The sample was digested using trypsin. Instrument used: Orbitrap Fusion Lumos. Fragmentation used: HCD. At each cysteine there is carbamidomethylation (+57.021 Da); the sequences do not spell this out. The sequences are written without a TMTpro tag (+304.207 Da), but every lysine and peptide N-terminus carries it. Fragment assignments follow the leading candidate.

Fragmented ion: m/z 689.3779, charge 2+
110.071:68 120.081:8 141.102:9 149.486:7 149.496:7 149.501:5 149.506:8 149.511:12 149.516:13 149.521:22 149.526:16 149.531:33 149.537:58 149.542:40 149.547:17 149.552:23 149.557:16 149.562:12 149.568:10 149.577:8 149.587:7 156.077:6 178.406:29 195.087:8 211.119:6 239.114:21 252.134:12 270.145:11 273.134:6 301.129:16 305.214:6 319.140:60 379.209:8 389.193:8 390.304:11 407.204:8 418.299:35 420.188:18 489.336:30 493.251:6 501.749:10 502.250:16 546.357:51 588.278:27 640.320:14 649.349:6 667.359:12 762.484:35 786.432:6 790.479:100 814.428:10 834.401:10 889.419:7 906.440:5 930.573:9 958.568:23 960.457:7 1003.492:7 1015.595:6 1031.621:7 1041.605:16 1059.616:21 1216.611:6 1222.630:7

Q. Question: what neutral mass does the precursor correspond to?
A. 1376.741 Da, where the mass equals 2 times (m/z − 1.00728).

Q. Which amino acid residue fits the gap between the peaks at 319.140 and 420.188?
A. The step is 101.048; threonine (T) has residue mass 101.048 and matches it.

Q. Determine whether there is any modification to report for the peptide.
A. No, there is none to report.

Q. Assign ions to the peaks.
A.
  319.140 y2 +HY
  420.188 y3 +T
  588.278 y5 +PA
  889.419 y8 +GPF
  960.457 y9 +A
  418.299 b1 +L
  489.336 b2 +A
  546.357 b3 +G
  790.479 b5 +PF
  958.568 b7 +PA
  1059.616 b8 +T
  301.129 y2-H2O
  1041.605 b8-H2O
  390.304 a1
  762.484 a5
  930.573 a7
  1031.621 a8
  211.119 internal TH-CO
  239.114 internal TH
  252.134 internal PAT-H2O
  270.145 internal PAT
  407.204 internal PATH
  110.071 immonium H
  120.081 immonium F
  305.214 intact tag

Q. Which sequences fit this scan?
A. LAGPFPATHY
Est. probability: 0.99

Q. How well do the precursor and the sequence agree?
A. Error -0.1 ppm vs. calculated m/z 689.3779.

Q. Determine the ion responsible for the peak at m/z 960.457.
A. The signal at m/z 960.457 is annotated y9: the last 9 residues (AGPFPATHY), charge 1+.

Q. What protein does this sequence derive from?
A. Serine/threonine-protein kinase N1 (PKN1, Q16512), residues 304 to 313.

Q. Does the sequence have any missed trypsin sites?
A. None.